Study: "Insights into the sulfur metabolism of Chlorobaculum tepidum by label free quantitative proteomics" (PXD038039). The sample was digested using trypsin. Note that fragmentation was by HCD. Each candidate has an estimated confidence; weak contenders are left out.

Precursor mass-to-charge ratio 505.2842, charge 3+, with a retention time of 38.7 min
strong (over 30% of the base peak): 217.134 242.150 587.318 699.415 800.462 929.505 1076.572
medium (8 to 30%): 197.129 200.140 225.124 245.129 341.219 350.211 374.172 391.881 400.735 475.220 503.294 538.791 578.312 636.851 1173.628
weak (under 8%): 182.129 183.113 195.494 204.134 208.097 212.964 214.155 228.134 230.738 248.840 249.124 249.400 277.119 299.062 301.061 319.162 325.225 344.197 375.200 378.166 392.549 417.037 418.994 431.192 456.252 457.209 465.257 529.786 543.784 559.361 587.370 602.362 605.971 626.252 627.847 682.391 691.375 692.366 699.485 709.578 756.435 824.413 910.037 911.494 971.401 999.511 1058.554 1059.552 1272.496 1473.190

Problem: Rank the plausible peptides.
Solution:
1. LQVPFETPVKAER, 99%

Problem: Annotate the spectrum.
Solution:
375.200 → y3+ +AER
503.294 → y4+ +K
602.362 → y5+ +V
699.415 → y6+ +P
350.211 → y6++
800.462 → y7+ +T
400.735 → y7++
929.505 → y8+ +E
465.257 → y8++
1076.572 → y9+ +F
538.791 → y9++
1173.628 → y10+ +P
587.318 → y10++
391.881 → y10+++
636.851 → y11++ +V
242.150 → b2+ +LQ
341.219 → b3+ +V
682.391 → y6-NH3+
911.494 → y8-H2O+
456.252 → y8-H2O++
1058.554 → y9-H2O+
1059.552 → y9-NH3+
529.786 → y9-H2O++
578.312 → y10-H2O++
627.847 → y11-H2O++
692.366 → y12-NH3++
225.124 → b2-NH3+
214.155 → a2+
197.129 → internal VP
200.140 → internal KA
217.134 → internal PF-CO
228.134 → internal QV
245.129 → internal PF
249.124 → internal FE-CO
277.119 → internal FE
325.225 → internal PVK
344.197 → internal VPF
374.172 → internal PFE
378.166 → internal FET
475.220 → internal PFET